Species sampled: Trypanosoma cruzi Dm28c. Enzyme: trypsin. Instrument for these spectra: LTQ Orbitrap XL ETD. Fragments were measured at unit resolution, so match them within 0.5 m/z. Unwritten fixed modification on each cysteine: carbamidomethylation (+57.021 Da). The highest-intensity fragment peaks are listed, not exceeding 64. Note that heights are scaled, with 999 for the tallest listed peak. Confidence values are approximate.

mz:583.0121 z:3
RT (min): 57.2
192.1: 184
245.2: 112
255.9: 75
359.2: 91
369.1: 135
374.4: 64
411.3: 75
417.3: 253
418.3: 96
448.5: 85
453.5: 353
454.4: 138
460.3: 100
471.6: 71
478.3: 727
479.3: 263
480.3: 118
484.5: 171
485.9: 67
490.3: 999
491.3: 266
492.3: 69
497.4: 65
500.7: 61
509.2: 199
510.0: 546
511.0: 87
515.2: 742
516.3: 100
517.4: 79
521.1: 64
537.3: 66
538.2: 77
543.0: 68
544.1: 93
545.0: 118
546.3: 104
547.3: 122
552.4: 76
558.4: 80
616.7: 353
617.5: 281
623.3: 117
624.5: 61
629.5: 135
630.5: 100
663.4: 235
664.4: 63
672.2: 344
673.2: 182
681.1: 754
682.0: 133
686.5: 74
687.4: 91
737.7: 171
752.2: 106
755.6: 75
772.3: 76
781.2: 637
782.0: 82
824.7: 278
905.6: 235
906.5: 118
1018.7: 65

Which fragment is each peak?
905.6 is y8, 453.5 is y8++, 1018.7 is y9 +L, 510.0 is y9++, 616.7 is y11++ +TI, 681.1 is y12++ +Q, 781.2 is y14++ +SI, 521.1 is y14+++, 824.7 is y15++ +S, 515.2 is b5, 672.2 is y12-H2O++, 516.3 is b5 iso1, 906.5 is y8 iso1

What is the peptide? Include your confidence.
VSSIQTILPALNHVVR
Probability correct: 0.99
Close rivals: none

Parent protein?
Chaperonin HSP60, mitochondrial (C4B63_81g106, A0A2V2UV92), residues 234 to 249.

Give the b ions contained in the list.
b5.

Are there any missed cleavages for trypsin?
No missed sites.

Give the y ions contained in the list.
y8, y9, y11, y12, y14 and y15.